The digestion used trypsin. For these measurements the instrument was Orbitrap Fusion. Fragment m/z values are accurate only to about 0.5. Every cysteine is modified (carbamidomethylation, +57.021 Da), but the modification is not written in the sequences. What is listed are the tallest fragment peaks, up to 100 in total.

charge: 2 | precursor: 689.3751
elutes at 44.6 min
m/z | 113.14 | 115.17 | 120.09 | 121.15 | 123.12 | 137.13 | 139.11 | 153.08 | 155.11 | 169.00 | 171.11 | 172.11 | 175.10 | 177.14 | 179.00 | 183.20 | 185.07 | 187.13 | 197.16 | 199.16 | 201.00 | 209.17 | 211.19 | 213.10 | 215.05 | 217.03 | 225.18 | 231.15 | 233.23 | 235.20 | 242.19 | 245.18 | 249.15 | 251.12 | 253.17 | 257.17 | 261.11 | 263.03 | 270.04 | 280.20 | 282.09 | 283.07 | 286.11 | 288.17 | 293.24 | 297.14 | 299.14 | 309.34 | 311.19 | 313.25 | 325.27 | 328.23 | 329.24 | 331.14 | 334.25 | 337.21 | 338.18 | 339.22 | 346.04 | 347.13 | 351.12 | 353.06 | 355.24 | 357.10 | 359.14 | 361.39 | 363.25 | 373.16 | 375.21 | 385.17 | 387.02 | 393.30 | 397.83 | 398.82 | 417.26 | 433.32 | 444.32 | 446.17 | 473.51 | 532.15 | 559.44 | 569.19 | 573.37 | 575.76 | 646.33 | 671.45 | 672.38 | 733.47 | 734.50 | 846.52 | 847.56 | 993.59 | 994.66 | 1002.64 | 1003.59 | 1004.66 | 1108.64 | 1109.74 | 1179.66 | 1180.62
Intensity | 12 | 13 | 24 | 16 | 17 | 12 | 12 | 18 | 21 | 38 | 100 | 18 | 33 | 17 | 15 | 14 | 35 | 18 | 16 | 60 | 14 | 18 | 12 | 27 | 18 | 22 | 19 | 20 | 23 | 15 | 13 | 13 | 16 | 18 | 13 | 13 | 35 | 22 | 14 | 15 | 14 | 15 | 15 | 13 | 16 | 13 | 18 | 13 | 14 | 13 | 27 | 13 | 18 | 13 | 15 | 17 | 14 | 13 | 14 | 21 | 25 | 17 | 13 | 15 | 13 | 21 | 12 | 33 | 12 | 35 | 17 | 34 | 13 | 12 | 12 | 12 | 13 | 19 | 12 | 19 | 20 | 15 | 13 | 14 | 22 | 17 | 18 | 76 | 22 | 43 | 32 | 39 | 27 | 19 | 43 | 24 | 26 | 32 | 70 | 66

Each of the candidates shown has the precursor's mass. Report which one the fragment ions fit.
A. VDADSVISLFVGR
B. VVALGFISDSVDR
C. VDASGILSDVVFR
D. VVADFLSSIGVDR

Answer: D
Matched b and y ions stand at 6 for A, 6 for B, 5 for C and 13 for D.

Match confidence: 0.99
Matched peaks:
175.10  y1
446.17  y4
559.44  y5
646.33  y6
733.47  y7
846.52  y8
993.59  y9
1108.64  y10
1179.66  y11
199.16  b2
385.17  b4
171.11  a2
242.19  a3
120.09  Imm-F
734.50  y7 iso1
994.66  y9 iso1